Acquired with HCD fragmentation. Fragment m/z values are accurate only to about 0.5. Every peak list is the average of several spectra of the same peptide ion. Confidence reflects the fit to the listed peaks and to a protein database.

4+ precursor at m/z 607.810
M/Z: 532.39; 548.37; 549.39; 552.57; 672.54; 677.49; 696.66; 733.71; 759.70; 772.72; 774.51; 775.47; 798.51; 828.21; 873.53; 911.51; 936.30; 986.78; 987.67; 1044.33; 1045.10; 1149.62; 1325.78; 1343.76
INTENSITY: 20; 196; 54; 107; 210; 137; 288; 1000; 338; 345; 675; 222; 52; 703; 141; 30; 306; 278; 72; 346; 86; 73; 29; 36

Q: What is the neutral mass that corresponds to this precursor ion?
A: That works out to 2427.211 Da: (m/z − 1.00728) × 4.

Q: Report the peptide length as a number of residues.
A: Number of residues: 20.

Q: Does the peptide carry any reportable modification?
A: No, nothing to report.

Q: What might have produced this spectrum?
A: LVEDTTDHVLRFEVPEMIER - 99%

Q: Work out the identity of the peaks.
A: y4 = 548.37, y5 = 677.49, y6 = 774.51, y7 = 873.53, y9 = 1149.62, y12(2+) = 759.70, y15(2+) = 936.30, y16(2+) = 986.78, y17(2+) = 1044.33, y17(3+) = 696.66, y19(3+) = 772.72, b8 = 911.51, y13(3+) or b14(3+) = 552.57, y13(2+) or b14(2+) = 828.21, y4 13C = 549.39, y6 13C = 775.47

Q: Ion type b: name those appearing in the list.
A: b8.

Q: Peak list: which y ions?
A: y4, y5, y6, y7, y9, y12, y15, y16, y17 and y19.

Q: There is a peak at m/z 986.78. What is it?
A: The peak at m/z 986.78 comes from y16(2+), that is, the last 16 residues (TTDHVLRFEVPEMIER), charge 2+.